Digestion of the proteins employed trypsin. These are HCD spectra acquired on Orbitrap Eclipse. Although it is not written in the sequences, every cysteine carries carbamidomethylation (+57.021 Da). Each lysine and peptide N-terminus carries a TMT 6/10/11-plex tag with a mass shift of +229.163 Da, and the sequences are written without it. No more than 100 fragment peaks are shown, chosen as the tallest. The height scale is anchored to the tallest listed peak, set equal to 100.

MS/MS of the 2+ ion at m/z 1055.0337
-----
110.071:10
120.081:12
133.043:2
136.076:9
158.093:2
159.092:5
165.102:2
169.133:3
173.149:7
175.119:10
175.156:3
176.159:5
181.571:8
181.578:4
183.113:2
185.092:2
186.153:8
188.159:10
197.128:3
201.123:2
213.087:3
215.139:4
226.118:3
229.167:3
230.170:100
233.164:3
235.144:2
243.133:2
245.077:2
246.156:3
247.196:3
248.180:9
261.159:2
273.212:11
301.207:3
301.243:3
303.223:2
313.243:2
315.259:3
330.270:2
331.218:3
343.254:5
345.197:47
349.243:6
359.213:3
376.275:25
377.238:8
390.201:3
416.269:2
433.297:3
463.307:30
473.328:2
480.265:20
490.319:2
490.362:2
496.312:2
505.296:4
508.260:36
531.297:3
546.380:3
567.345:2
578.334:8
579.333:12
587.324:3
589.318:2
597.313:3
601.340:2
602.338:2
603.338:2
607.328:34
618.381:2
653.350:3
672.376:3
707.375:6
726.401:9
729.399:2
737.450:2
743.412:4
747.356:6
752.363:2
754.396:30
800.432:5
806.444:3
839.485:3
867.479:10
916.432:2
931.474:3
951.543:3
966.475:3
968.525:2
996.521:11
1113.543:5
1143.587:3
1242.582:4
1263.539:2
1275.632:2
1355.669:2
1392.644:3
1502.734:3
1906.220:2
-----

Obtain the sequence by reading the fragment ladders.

Precursor neutral mass is 2108.053 Da (m/z 1055.0337, charge state 2+).

The y-ion series, read from the C-terminus, with a start of 19.018 (water plus a proton):
y1 376.275: +357.257 = K(+229.16)
y2 463.307: +87.032 = S
y3 578.334: +115.027 = D
y4 707.375: +129.041 = E
y5 806.444: +99.069 = V
y6 966.475: +160.031 = C(+57.02)
y7 1113.543: +147.068 = F
y8 1242.582: +129.039 = E
y9 1355.669: +113.087 = L/I
y10 1502.734: +147.065 = F
Remaining mass between the last y ion and MH+: 606.33 = a stretch of undetermined residues

b-ion ladder, read starting at the N-terminus, from a single proton (1.007):
b1 345.197: +344.190 = D with the terminal +229.16
b2 508.260: +163.063 = Y
b3 607.328: +99.068 = V
b4 754.396: +147.068 = F
b5 867.479: +113.083 = L/I
b6 996.521: +129.042 = E
b7 1143.587: +147.066 = F

DYVFIEFCVEDSK matches; calculated mass 2108.054 Da. The steps do not tell L from I, so the letters chosen there are not shown by the ladders.

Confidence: 0.99
Ions assigned: 120.081 = imm(F), 133.043 = imm(C(cam)), 136.076 = imm(Y), 215.139 = internal IE-CO, 230.170 = cleaved tag, 233.164 = internal FI-CO, 243.133 = internal IE, 245.077 = internal ED, 261.159 = internal FI, 345.197 = b1, 376.275 = y1, 390.201 = internal FIE, 463.307 = y2, 480.265 = a2, 508.260 = b2, 578.334 = y3, 579.333 = a3, 589.318 = b3-H2O, 607.328 = b3, 707.375 = y4, 726.401 = a4, 754.396 = b4, 806.444 = y5, 839.485 = a5, 867.479 = b5, 966.475 = y6, 968.525 = a6, 996.521 = b6, 1113.543 = y7, 1143.587 = b7, 1242.582 = y8, 1355.669 = y9, 1502.734 = y10